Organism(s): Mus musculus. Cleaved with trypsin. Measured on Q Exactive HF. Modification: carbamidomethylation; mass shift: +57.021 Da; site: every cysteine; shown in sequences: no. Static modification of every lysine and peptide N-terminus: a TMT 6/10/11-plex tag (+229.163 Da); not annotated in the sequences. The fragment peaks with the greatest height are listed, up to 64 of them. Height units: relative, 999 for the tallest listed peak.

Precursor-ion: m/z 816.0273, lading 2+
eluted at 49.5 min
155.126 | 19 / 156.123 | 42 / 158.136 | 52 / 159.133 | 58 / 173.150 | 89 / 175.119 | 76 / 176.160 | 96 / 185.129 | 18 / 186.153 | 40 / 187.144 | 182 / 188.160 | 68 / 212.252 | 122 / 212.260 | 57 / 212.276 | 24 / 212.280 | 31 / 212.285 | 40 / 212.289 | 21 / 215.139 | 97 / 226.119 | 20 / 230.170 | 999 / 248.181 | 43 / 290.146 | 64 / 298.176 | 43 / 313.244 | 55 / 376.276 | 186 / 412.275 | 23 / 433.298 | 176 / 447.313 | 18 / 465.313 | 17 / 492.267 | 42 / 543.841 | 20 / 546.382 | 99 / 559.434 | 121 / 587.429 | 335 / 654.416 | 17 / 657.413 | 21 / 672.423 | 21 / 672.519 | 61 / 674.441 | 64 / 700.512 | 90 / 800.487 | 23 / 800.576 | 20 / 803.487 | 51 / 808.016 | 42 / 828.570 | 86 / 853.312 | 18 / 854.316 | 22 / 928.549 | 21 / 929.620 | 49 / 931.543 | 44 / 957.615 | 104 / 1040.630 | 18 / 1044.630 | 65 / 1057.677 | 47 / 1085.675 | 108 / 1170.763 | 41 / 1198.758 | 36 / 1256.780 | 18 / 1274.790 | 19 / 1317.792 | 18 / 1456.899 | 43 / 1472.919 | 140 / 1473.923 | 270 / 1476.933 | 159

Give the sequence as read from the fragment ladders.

Taking the precursor at m/z 816.0273 with its charge of 2+, we get a neutral mass of 1630.040 Da.

From a start of water plus a proton (19.018), the y ions read from the C-terminal end:
y1 376.276: +357.258 = K(+229.16)
y2 433.298: +57.022 = G
y3 546.382: +113.084 = L/I
y4 674.441: +128.059 = Q
y5 803.487: +129.046 = E
y6 931.543: +128.056 = Q
y7 1044.630: +113.087 = L/I
How far from the last y ion to MH+? 586.42 = K(+229.16) with the terminal +229.16

The b ions, taken from the N-terminus, build up from a proton (1.007):
b1 587.429: +586.422 = K(+229.16) with the terminal +229.16
b2 700.512: +113.083 = L/I
b3 828.570: +128.058 = Q
b4 957.615: +129.045 = E
b5 1085.675: +128.060 = Q
b6 1198.758: +113.083 = L/I
The whole peptide (MH+ - H2O) lies 414.28 above the last b ion, matching tentatively G + K(+229.16), order unknown

KLQEQLGK matches; calculated mass 1630.039 Da. Caveat: nothing in these steps tells L from I.

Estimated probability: 99%
Labelled peaks: y1 +K = 376.276, y2 +G = 433.298, y3 +L = 546.382, y4 +Q = 674.441, y5 +E = 803.487, y6 +Q = 931.543, y7 +L = 1044.630, b1 +K = 587.429, b2 +L = 700.512, b3 +Q = 828.570, b4 +E = 957.615, b5 +Q = 1085.675, b6 +L = 1198.758, y4-NH3 = 657.413, a1 = 559.434, a2 = 672.519, a3 = 800.576, a4 = 929.620, a5 = 1057.677, a6 = 1170.763, cleaved tag = 230.170